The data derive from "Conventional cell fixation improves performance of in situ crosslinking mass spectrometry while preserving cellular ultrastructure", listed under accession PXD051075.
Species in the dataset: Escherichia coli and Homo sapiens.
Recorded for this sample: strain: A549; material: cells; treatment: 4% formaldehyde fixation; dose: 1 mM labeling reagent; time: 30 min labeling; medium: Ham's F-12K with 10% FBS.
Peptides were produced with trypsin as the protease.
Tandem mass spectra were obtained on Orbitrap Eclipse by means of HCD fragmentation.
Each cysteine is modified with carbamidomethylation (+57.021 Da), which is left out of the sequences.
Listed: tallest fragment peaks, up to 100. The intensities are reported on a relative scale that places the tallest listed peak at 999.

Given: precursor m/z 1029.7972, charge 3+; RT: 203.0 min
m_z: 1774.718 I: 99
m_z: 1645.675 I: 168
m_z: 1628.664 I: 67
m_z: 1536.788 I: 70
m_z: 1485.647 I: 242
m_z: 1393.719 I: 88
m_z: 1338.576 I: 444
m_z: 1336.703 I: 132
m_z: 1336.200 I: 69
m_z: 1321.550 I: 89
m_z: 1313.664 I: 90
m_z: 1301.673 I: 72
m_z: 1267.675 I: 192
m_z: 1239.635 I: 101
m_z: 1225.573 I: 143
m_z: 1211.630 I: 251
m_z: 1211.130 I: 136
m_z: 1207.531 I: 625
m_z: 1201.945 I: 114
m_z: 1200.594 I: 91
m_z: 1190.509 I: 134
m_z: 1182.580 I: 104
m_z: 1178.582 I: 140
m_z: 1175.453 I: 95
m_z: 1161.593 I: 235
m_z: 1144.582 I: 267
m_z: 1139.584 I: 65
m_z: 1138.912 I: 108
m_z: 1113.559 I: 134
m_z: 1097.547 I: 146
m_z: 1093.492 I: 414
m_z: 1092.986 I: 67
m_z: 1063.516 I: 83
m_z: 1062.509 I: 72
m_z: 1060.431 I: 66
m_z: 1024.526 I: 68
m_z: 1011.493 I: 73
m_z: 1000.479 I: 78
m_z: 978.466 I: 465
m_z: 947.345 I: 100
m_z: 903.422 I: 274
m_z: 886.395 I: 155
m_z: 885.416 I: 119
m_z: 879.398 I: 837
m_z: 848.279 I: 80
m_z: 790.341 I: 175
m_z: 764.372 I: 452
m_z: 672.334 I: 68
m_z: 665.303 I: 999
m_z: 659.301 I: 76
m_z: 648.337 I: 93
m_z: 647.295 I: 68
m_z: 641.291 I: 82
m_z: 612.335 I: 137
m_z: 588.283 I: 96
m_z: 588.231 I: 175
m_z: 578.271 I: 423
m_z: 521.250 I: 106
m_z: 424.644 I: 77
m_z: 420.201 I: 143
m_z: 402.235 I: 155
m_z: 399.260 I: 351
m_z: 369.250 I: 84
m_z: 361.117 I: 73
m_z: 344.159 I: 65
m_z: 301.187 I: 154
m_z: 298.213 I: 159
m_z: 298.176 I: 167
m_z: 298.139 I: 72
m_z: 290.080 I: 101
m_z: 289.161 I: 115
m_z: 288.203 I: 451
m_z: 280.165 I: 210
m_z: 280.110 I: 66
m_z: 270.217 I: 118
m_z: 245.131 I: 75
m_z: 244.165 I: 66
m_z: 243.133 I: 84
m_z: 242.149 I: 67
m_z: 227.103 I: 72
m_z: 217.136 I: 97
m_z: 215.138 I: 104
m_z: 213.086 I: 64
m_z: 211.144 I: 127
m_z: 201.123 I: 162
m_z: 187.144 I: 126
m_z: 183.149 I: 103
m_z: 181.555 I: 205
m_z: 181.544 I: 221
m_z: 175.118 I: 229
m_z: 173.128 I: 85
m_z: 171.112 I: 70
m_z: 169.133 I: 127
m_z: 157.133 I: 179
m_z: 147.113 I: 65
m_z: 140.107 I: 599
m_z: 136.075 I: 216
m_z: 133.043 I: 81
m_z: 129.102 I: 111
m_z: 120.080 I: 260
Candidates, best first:
1. LMSANASDLPLSIECFMNDVDVSGTMNR (99%)
Modified residues: only the fixed ones | Elemental formula: C127H207N35O46S4 | Monoisotopic mass: 3086.3817 Da | Mass error: -3.9 ppm | Share of listed intensity explained: 55% | Cleavages seen: 22 of 27 | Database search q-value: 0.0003 | Organism: Homo sapiens
Assignments:
m/z 175.12: y_1
m/z 289.16: y_2
m/z 420.20: y_3
m/z 521.25: y_4
m/z 578.27: y_5
m/z 665.30: y_6
m/z 764.37: y_7
m/z 879.40: y_8
m/z 978.47: y_9
m/z 1093.49: y_10
m/z 1207.53: y_11
m/z 1338.58: y_12
m/z 1485.65: y_13
m/z 1645.68: y_14
m/z 1774.72: y_15
m/z 1092.99: y_19(2+)
m/z 245.13: b_2
m/z 588.28: b_6
m/z 790.34: b_8
m/z 903.42: b_9
m/z 1000.48: b_10
m/z 1113.56: b_11
m/z 1200.59: b_12
m/z 1313.66: b_13
m/z 647.30: y_6-H2O
m/z 1190.51: y_11-NH3
m/z 1321.55: y_12-NH3
m/z 885.42: b_9-H2O
m/z 886.40: b_9-NH3
m/z 1182.58: b_12-H2O
m/z 217.14: a_2
m/z 173.13: LS-CO internal
m/z 183.15: LP-CO internal
m/z 201.12: LS internal
m/z 211.14: LP internal
m/z 215.14: IE-CO internal
m/z 243.13: IE internal
m/z 280.17: PLS-H2O internal
m/z 290.08: EC internal
m/z 298.18: PLS internal
m/z 344.16: SANA internal
m/z 361.12: MND internal
m/z 120.08: immonium F
m/z 133.04: immonium C(cam)